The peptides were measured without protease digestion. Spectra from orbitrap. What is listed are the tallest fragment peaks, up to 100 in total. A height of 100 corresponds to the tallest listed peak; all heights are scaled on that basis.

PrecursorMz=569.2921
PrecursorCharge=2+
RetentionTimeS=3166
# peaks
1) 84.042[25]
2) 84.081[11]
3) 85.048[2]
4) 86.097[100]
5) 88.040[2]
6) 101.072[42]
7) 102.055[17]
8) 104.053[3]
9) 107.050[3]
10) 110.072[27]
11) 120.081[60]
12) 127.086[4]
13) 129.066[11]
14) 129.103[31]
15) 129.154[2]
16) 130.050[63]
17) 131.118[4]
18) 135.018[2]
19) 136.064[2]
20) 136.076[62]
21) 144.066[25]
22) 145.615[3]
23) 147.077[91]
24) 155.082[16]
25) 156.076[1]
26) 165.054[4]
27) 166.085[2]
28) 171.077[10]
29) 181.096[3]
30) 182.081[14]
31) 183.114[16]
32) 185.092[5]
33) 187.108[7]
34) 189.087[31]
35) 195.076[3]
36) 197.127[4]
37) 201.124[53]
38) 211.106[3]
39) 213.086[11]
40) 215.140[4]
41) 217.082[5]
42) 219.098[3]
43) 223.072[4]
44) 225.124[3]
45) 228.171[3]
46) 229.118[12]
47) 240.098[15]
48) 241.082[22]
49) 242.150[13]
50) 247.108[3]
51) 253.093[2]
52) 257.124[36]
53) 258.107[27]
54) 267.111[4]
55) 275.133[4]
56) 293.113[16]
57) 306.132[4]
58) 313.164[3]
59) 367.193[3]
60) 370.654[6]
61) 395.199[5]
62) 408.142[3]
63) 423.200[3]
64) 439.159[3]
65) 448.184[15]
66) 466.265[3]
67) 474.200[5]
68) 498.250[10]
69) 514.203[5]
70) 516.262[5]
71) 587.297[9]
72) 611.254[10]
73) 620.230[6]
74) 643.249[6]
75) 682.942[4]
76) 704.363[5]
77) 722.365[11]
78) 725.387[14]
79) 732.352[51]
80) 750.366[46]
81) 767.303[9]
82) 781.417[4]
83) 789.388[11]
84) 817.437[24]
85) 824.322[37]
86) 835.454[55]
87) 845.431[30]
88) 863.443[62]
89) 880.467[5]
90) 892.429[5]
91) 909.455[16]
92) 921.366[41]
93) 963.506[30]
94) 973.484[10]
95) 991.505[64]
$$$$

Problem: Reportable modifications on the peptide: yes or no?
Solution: No, none.

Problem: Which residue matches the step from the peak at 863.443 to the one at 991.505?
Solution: The gap amounts to 128.062; the matching residue is glutamine (Q) at residue mass 128.059.

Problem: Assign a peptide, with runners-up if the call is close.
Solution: EVMRAYLQQ [confident, 99%]

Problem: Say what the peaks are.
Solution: 86.097 immonium L/I | 101.072 immonium Q | 102.055 a1 | 104.053 immonium M | 129.066 y1-H2O | 130.050 y1-NH3 | 136.076 immonium Y | 147.077 y1 | 201.124 a2 | 211.106 b2-H2O | 229.118 b2 | 242.150 LQ internal | 257.124 y2-H2O | 258.107 y2-NH3 | 275.133 y2 | 498.250 b4-H2O | 516.262 b4 | 587.297 b5 | 722.365 a6 | 732.352 b6-H2O | 750.366 b6 | 835.454 a7 | 845.431 b7-H2O | 863.443 b7 | 892.429 y7-NH3 | 909.455 y7 | 963.506 a8 | 973.484 b8-H2O | 991.505 b8